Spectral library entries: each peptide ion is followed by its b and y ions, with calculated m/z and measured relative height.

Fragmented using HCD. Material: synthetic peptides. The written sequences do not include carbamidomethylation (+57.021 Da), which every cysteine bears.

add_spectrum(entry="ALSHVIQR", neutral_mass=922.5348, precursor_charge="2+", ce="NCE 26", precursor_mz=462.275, productMz=[175.12, 185.13, 272.16, 303.18, 326.70, 370.21, 375.22, 409.22, 416.26, 426.76, 508.29, 515.33, 621.37, 652.39, 739.42, 749.43, 852.51], rel_int=[8, 17, 4, 7, 46, 100, 1, 10, 33, 21, 11, 41, 3, 18, 47, 2, 1], assignment=["y1", "b2", "b3", "y2", "y5^2+", "y6^2+", "b7^2+", "b4", "y3", "y7^2+", "b5", "y4", "b6", "y5", "y6", "b7", "y7"])

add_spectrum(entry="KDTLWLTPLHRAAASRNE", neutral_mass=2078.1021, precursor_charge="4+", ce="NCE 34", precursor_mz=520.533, productMz=[148.06, 244.13, 262.10, 322.67, 337.84, 345.18, 375.54, 379.22, 407.89, 418.20, 429.74, 437.73, 441.57, 458.26, 478.27, 478.27, 479.26, 505.24, 506.26, 541.29, 562.80, 576.27, 611.33, 644.34, 647.31, 661.85, 718.39, 757.42, 811.43, 858.47], rel_int=[3, 6, 1, 5, 1, 2, 1, 1, 23, 1, 3, 2, 4, 7, 1, 1, 1, 1, 18, 1, 13, 1, 100, 13, 1, 20, 7, 7, 1, 1], assignment=["y1", "b2", "y2", "b5^2+", "y9^3+", "b3", "y10^3+", "b6^2+", "y11^3+", "y3", "b7^2+", "y8^2+", "y12^3+", "b4", "b8^2+", "b12^3+", "y13^3+", "y4", "y9^2+", "y14^3+", "y10^2+", "y5", "y11^2+", "b5", "y6", "y12^2+", "y13^2+", "b6", "y14^2+", "b7"])

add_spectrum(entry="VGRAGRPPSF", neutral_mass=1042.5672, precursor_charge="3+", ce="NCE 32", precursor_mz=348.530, productMz=[157.10, 166.09, 253.12, 299.18, 313.20, 347.71, 350.17, 396.24, 439.75, 441.26, 444.25, 447.22, 472.76, 597.36, 603.32, 660.35, 731.38], rel_int=[4, 31, 2, 15, 3, 34, 3, 8, 20, 2, 1, 9, 100, 5, 1, 4, 11], assignment=["b2", "y1", "y2", "b6^2+", "b3", "b7^2+", "y3", "b8^2+", "b9^2+", "b5", "y8^2+", "y4", "y9^2+", "b6", "y5", "y6", "y7"])

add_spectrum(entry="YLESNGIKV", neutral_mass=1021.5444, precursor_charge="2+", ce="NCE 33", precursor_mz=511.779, productMz=[118.09, 246.18, 277.15, 359.27, 406.20, 416.29, 430.25, 530.33, 617.36, 664.29, 746.40, 859.49], rel_int=[3, 48, 27, 3, 3, 7, 1, 8, 30, 1, 100, 41], assignment=["y1", "y2", "b2", "y3", "b3", "y4", "y8^2+", "y5", "y6", "b6", "y7", "y8"])

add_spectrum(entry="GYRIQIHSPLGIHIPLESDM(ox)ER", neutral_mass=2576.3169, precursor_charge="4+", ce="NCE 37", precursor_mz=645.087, productMz=[175.12, 304.16, 309.67, 377.19, 434.74, 451.20, 478.26, 491.61, 496.72, 526.79, 566.22, 583.33, 611.84, 618.34, 653.26, 668.38, 731.42, 736.91, 782.30, 868.48, 895.38, 955.51, 992.44, 1044.53, 1105.52, 1222.67, 1242.58, 1335.75], rel_int=[20, 3, 3, 4, 16, 9, 68, 3, 18, 11, 3, 20, 100, 17, 20, 41, 26, 16, 35, 20, 21, 28, 51, 2, 4, 7, 3, 25], assignment=["y1", "y2", "b5^2+", "b3", "b7^2+", "y3", "b8^2+", "b13^3+", "y8^2+", "b9^2+", "y4", "b10^2+", "b11^2+", "b5", "y5", "b12^2+", "b6", "b13^2+", "y6", "b7", "y7", "b8", "y8", "y18^2+", "y9", "b11", "y10", "b12"])

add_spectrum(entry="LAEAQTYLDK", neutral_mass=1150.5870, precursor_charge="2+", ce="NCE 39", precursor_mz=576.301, productMz=[147.11, 185.13, 262.14, 314.17, 320.17, 375.22, 385.21, 513.27, 538.29, 639.33, 767.39, 777.38, 838.43, 967.47, 1038.51], rel_int=[36, 100, 67, 17, 2, 52, 4, 2, 35, 37, 10, 2, 29, 22, 19], assignment=["y1", "b2", "y2", "b3", "y5^2+", "y3", "b4", "b5", "y4", "y5", "y6", "b7", "y7", "y8", "y9"])

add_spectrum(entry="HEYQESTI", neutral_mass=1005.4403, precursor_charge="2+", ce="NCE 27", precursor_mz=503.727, productMz=[132.10, 233.15, 267.11, 344.14, 430.17, 558.23, 687.27, 774.31, 875.35], rel_int=[100, 61, 34, 21, 30, 62, 63, 46, 33], assignment=["y1", "y2", "b2", "b5^2+", "b3", "b4", "b5", "b6", "b7"])

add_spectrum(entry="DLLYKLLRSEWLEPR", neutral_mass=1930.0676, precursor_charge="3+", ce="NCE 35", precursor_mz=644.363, productMz=[175.12, 229.12, 272.17, 342.20, 401.21, 505.27, 508.32, 514.30, 536.78, 551.83, 593.32, 616.36, 633.36, 649.86, 700.38, 709.40, 713.91, 746.44, 765.94, 795.44, 829.42, 830.46, 851.99, 916.45], rel_int=[10, 55, 45, 18, 4, 1, 2, 5, 5, 1, 16, 2, 1, 46, 8, 1, 65, 2, 1, 100, 1, 3, 46, 4], assignment=["y1", "b2", "y2", "b3", "y3", "b4", "b8^2+", "y4", "y8^2+", "b9^2+", "y9^2+", "b10^2+", "b5", "y10^2+", "y5", "b11^2+", "y11^2+", "b6", "b12^2+", "y12^2+", "y6", "b13^2+", "y13^2+", "y7"])

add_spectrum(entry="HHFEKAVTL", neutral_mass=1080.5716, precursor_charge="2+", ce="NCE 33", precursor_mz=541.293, productMz=[132.10, 233.15, 275.13, 375.69, 422.19, 425.22, 472.76, 531.35, 551.24, 679.33, 750.37, 807.46, 849.44, 944.52], rel_int=[15, 99, 100, 51, 14, 31, 44, 9, 23, 21, 28, 21, 34, 18], assignment=["y1", "y2", "b2", "b6^2+", "b3", "b7^2+", "y8^2+", "y5", "b4", "b5", "b6", "y7", "b7", "y8"])